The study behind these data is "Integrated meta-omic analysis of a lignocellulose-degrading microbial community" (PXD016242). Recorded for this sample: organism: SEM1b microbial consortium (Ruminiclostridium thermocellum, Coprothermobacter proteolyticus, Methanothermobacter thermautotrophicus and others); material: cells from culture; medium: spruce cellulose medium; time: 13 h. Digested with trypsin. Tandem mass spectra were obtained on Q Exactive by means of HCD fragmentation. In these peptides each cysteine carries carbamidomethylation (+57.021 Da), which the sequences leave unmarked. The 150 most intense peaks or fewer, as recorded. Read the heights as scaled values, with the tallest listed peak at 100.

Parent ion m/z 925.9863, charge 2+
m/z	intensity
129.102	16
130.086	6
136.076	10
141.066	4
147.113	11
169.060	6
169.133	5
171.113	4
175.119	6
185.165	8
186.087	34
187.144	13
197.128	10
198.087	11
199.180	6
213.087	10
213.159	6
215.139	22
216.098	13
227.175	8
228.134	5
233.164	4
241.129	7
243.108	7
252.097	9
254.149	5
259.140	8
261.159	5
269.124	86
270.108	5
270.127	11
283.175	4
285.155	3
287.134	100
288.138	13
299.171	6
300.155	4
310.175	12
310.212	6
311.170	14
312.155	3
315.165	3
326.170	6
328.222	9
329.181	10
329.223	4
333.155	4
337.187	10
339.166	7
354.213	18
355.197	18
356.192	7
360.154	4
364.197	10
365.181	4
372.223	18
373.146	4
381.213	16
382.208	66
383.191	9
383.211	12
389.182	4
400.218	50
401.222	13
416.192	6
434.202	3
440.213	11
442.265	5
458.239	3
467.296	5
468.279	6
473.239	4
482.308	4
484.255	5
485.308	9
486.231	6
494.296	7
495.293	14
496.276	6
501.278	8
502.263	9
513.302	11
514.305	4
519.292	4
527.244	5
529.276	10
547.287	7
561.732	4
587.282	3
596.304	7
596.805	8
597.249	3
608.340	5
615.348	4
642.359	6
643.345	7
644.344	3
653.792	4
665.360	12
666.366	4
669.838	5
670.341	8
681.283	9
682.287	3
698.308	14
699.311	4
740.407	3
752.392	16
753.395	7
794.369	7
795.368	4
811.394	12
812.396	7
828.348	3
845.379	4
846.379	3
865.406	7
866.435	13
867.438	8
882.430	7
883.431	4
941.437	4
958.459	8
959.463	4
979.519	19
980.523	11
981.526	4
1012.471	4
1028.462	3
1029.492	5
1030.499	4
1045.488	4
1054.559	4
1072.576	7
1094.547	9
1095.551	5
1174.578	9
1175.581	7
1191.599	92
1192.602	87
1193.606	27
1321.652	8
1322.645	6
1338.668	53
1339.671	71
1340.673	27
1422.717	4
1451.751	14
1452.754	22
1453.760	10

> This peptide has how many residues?
The peptide is 17 residues long.

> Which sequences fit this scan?
1) ANTLIFPDLNSGNIAYK, 99%

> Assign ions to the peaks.
y1-H2O at 129.102, y1-NH3 at 130.086, immonium Y at 136.076, y1 at 147.113, b2-NH3 at 169.060, b2 at 186.087, TL-CO internal at 187.144, TL-H2O internal at 197.128, NT-H2O internal at 198.087, LI-CO internal at 199.180, PD internal at 213.087, TL internal at 215.139, NT internal at 216.098, LI internal at 227.175, LN internal at 228.134, IF-CO internal at 233.164, a3 at 259.140, IF internal at 261.159, b3-H2O at 269.124, b3-NH3 at 270.108, b3-H2O isotope at 270.127, GNI internal at 285.155, b3 at 287.134, b3 isotope at 288.138, NIA internal at 299.171, y2 at 310.175, TLI-H2O internal at 310.212, NTL-H2O internal at 311.170, LNS internal at 315.165, PDL internal at 326.170, TLI internal at 328.222, NTL internal at 329.181, TLI internal isotope at 329.223, GNIA internal at 356.192, FPD internal at 360.154, a4 at 372.223, NSGN internal at 373.146, y3 at 381.213, b4-H2O at 382.208, b4-NH3 at 383.191, b4-H2O isotope at 383.211, b4 at 400.218, b4 isotope at 401.222, PDLN internal at 440.213, NTLI internal at 442.265, IFPD internal at 473.239, a5 at 485.308, y4 at 494.296, b5-H2O at 495.293, b5-NH3 at 496.276, b5 at 513.302, b5 isotope at 514.305, PDLNS internal at 527.244, y11++ at 596.304, y11++ isotope at 596.805, y5 at 608.340, b6-H2O at 642.359, b6-NH3 at 643.345, b6-NH3 isotope at 644.344, y6 at 665.360, y6 isotope at 666.366, y12++ at 669.838, y7 at 752.392, y7 isotope at 753.395, y8 at 866.435, y8 isotope at 867.438, y9 at 979.519, y9 isotope at 980.523, y9 2nd isotope at 981.526, y10 at 1094.547, y10 isotope at 1095.551, y11-NH3 at 1174.578, y11-NH3 isotope at 1175.581, y11 at 1191.599, y11 isotope at 1192.602, y11 2nd isotope at 1193.606, y12-NH3 at 1321.652, y12-NH3 isotope at 1322.645, y12 at 1338.668, b13-H2O at 1339.671, b13-H2O isotope at 1340.673, y13 at 1451.751, b14-H2O at 1452.754, b14-H2O isotope at 1453.760

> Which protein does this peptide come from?
Phosphate acetyltransferase (pta, L7VJK4, Thermoclostridium stercorarium), residues 267 to 283.

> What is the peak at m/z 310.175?
That's y2 at m/z 310.175, in other words the last 2 residues (YK), charge 1+.

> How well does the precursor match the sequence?
The calculated m/z is 925.9860, so the error is +0.3 ppm.

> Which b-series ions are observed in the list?
b2, b3, b4 and b5.